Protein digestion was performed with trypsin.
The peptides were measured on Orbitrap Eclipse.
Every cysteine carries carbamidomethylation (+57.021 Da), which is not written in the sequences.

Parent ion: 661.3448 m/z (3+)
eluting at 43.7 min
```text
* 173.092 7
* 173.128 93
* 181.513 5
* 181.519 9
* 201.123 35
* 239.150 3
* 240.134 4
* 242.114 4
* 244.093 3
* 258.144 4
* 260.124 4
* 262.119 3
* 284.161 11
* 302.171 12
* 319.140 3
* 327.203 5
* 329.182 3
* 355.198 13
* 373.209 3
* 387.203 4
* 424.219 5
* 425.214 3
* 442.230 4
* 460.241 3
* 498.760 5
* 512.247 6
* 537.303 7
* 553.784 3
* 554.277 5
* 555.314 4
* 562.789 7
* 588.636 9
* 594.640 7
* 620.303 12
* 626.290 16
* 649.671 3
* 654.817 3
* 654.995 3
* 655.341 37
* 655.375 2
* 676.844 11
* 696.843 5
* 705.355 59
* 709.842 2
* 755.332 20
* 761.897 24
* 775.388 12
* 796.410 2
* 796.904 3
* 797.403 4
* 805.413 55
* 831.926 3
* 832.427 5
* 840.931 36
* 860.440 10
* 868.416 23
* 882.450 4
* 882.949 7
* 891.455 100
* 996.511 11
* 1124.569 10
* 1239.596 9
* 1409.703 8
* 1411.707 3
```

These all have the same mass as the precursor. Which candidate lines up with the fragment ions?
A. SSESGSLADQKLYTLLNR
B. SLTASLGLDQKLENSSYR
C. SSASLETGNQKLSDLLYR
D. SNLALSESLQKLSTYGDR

B (SLTASLGLDQKLENSSYR).

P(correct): 99%
Interpreted peaks: 425.21 = y3 | 512.25 = y4 | 626.29 = y5 | 755.33 = y6 | 868.42 = y7 | 996.51 = y8 | 498.76 = y8 2+ | 1124.57 = y9 | 562.79 = y9 2+ | 1239.60 = y10 | 620.30 = y10 2+ | 676.84 = y11 2+ | 1409.70 = y12 | 705.36 = y12 2+ | 761.90 = y13 2+ | 805.41 = y14 2+ | 840.93 = y15 2+ | 891.46 = y16 2+ | 594.64 = y16 3+ | 201.12 = b2 | 302.17 = b3 | 373.21 = b4 | 460.24 = b5 | 553.78 = y9-H2O 2+ | 554.28 = y9-NH3 2+ | 696.84 = y12-NH3 2+ | 796.41 = y14-H2O 2+ | 796.90 = y14-NH3 2+ | 831.93 = y15-H2O 2+ | 882.45 = y16-H2O 2+ | 882.95 = y16-NH3 2+ | 284.16 = b3-H2O | 355.20 = b4-H2O | 442.23 = b5-H2O | 555.31 = b6-H2O | 173.13 = a2 | 655.34 = prec-H2O 3+ | 173.09 = int(TA) | 240.13 = int(SLG-H2O) | 242.11 = int(TAS-H2O) | 244.09 = int(DQ) | 258.14 = int(SLG) | 260.12 = int(TAS) | 329.18 = int(ASLG) | 797.40 = y14-NH3 2+ 13C | 832.43 = y15-H2O 2+ 13C